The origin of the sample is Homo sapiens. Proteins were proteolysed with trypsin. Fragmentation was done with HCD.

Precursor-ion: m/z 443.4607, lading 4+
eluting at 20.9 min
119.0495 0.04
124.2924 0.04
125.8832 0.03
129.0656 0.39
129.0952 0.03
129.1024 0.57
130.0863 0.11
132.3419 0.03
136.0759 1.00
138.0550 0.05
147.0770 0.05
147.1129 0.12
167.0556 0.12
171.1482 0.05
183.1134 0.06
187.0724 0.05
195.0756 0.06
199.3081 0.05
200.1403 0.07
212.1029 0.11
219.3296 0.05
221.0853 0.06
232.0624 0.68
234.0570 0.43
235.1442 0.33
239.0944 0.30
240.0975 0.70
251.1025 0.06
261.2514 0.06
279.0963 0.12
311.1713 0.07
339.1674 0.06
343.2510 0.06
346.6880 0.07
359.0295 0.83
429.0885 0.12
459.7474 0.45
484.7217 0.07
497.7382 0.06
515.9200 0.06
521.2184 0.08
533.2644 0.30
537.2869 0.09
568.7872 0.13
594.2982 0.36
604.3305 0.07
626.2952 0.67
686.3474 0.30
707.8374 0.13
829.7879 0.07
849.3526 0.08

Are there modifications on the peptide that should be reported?
Yes - oxidation on M7.

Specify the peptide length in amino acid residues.
Residue count: 15.

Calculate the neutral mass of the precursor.
From (m/z − 1.00728) × 4 we get 1769.814 Da.

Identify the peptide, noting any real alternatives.
EQVYDAM[+15.9949]GEKEEAKK (prob. 0.99)

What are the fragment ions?
| m/z | ion |
|---|---|
| 147.1129 | y1 |
| 604.3305 | y5 |
| 459.7474 | y8(2+) |
| 533.2644 | y9(2+) |
| 568.7872 | y10(2+) |
| 626.2952 | y11(2+) |
| 707.8374 | y12(2+) |
| 129.1024 | y1-H2O |
| 130.0863 | y1-NH3 |
| 594.2982 | y11-CH4SO(2+) |
| 240.0975 | b2-H2O |
| 339.1674 | b3-H2O |
| 136.0759 | Imm-Y |

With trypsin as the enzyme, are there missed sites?
2, after K10 and K14.

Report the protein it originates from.
Nuclear autoantigenic sperm protein (NASP, P49321), residues 145 to 159.

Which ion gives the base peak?
You are looking at Imm-Y at m/z 136.0759, which corresponds to the immonium ion of tyrosine.

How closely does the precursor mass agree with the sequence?
m/z calculated: 443.4608. Resulting error: -0.3 ppm.